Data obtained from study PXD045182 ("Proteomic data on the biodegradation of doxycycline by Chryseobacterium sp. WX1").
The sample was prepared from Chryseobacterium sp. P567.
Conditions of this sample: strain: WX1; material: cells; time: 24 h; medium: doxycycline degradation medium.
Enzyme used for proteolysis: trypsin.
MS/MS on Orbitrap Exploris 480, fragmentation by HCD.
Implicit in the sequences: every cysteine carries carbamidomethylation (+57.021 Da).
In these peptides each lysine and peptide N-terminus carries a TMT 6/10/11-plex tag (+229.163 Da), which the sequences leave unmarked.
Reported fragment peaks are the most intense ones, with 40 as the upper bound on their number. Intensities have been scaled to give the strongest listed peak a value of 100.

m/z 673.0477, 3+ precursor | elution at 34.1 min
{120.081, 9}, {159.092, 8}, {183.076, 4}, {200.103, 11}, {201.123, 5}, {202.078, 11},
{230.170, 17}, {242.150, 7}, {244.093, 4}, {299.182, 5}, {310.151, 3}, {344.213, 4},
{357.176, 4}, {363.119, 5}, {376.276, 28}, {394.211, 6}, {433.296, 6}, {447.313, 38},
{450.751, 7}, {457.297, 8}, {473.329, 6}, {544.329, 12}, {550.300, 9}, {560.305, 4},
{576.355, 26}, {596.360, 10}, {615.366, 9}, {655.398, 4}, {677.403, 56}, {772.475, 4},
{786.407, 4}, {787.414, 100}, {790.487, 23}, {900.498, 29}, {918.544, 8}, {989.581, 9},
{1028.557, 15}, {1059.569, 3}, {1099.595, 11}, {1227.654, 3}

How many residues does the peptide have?
It has 15 residues.

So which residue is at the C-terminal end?
K = lysine.

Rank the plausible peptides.
NLSAGDIQAQLTEAK
Probability correct: 99%
Other possibilities: nothing close

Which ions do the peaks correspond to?
200.103 QA internal, 201.123 LS internal, 230.170 cleaved tag, 242.150 IQ internal, 244.093 AGD internal, 344.213 b1, 357.176 DIQ internal, 376.276 y1, 447.313 y2, 457.297 b2, 544.329 b3, 576.355 y3, 615.366 b4, 677.403 y4, 772.475 y5-H2O, 787.414 b6, 790.487 y5, 900.498 b7, 918.544 y6, 989.581 y7, 1028.557 b8, 1099.595 b9, 1227.654 b10

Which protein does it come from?
Large ribosomal subunit protein uL29 (rpmC, A0A1Z3W856, Chryseobacterium indologenes), residues 8 to 22; the same sequence is also encoded elsewhere (other genes: 1).

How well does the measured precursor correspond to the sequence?
Computed m/z 673.0492, giving -2.2 ppm error.

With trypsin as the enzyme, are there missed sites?
None.

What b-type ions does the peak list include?
b1, b2, b3, b4, b6, b7, b8, b9 and b10.